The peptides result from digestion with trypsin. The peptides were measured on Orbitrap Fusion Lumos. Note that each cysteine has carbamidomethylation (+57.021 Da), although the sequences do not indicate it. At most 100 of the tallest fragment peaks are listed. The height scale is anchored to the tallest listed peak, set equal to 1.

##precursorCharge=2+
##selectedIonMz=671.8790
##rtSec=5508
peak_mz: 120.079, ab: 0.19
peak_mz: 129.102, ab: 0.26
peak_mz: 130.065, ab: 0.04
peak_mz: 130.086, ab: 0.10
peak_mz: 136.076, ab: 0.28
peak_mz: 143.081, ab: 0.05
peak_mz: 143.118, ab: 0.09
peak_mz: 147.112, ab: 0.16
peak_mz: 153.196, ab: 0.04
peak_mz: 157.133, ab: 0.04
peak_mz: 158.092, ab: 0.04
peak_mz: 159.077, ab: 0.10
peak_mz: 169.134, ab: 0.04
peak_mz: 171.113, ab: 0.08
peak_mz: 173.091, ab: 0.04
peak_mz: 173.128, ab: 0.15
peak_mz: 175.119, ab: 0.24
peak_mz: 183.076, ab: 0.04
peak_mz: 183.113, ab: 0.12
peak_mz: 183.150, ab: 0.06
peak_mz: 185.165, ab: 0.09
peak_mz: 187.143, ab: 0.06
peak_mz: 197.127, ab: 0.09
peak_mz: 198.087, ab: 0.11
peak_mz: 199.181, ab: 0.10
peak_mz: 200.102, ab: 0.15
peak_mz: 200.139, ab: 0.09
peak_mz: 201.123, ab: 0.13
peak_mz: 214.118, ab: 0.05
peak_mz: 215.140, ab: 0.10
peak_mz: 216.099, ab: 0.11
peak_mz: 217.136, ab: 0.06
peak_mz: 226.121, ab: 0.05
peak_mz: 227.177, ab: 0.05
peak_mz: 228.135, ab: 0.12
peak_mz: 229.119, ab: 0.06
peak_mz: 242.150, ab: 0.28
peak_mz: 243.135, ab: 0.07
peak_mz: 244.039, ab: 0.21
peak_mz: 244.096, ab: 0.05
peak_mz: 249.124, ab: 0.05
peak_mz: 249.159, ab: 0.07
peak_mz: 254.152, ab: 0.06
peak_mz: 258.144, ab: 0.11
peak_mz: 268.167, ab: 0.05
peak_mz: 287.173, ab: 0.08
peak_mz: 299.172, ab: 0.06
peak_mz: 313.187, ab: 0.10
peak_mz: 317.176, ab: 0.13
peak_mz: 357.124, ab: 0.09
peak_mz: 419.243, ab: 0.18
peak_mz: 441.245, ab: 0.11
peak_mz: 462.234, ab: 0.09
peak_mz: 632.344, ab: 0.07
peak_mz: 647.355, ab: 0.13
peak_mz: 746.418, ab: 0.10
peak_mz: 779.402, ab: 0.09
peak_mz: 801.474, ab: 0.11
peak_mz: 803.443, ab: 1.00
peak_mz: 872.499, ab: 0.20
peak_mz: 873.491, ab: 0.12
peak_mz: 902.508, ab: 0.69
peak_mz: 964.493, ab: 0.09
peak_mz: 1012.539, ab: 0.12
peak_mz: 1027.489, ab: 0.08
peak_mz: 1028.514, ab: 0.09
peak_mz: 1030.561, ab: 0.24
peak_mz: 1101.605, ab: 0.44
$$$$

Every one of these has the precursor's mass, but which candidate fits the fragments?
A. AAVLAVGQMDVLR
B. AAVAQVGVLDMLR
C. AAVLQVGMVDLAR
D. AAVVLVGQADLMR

B, peptide AAVAQVGVLDMLR. Matching the b and y ions to the spectrum gives 4 for A, 12 for B, 4 for C and 5 for D.

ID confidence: almost certain
Assigned peaks: 143.081 is b2; 143.118 is AV-CO internal; 158.092 is y1-NH3; 171.113 is AV internal; 175.119 is y1; 200.102 is AQ internal; 200.139 is QV-CO internal; 201.123 is LD-CO internal; 228.135 is QV internal; 229.119 is LD internal; 242.150 is b3; 299.172 is VAQ internal; 313.187 is b4; 419.243 is y3; 441.245 is b5; 647.355 is y5; 746.418 is y6; 803.443 is y7; 902.508 is y8; 1030.561 is y9; 1101.605 is y10